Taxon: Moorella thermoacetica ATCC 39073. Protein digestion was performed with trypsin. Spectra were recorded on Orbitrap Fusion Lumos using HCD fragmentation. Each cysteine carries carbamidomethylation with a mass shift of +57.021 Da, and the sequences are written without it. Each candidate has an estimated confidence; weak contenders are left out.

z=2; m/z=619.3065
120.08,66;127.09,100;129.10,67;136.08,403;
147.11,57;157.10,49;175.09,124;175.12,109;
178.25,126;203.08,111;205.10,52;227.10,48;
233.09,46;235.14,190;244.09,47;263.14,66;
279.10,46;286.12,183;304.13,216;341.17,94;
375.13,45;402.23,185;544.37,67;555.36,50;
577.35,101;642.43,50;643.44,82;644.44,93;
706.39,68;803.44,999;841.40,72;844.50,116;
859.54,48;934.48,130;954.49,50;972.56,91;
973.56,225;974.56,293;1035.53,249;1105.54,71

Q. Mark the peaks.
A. 175.12 is y1 +R, 577.35 is y5, 706.39 is y6 +E, 803.44 is y7 +P, 402.23 is y7++, 934.48 is y8 +M, 1035.53 is y9 +T, 203.08 is b2 +AM, 304.13 is b3 +T, 286.12 is b3-H2O, 175.09 is a2, 205.10 is MT-CO internal, 227.10 is PE internal, 233.09 is MT internal, 120.08 is immonium F

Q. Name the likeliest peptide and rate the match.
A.
* AMTMPEFLAAR (confidence 99%)